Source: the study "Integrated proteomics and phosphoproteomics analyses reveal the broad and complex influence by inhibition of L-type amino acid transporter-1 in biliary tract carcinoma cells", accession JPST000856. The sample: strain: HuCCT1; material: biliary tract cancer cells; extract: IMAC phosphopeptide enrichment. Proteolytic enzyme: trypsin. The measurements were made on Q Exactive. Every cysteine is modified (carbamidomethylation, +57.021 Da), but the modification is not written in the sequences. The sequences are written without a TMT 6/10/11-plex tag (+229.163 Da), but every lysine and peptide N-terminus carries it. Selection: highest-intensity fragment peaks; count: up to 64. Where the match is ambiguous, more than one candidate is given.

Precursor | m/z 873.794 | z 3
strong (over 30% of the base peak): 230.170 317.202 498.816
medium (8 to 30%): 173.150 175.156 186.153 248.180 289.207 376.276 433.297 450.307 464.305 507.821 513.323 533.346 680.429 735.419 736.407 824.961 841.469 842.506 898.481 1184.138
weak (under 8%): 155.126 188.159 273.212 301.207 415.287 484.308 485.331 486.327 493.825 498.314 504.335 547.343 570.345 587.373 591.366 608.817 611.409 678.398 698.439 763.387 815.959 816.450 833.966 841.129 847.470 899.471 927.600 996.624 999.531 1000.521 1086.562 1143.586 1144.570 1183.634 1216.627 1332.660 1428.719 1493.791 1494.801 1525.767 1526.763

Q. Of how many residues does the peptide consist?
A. It contains 19 residues.

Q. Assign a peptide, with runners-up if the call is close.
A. SPVGKS(ph)PPSTGSTYGSSQK (99%)

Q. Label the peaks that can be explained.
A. intact tag at 230.170, a1 at 289.207, b1 at 317.202, y1 at 376.276, b5 2+ at 464.305, a3 at 485.331, y2-H2O at 486.327, b6-H3PO4 2+ at 498.816, y2 at 504.335, b3 at 513.323, b7-H3PO4 2+ at 547.343, b4 at 570.345, y3 at 591.366, int. PVGK at 611.409, y4 at 678.398, y5 at 735.419, y13 2+ at 763.387, prec-H3PO4 3+ at 841.129, prec-H3PO4 3+ 13C at 841.469, y6 at 898.481, b5 at 927.600, b6-H3PO4 at 996.624, y7 at 999.531, y8 at 1086.562, y9 at 1143.586, y12 at 1428.719, y13 at 1525.767, y13 13C at 1526.763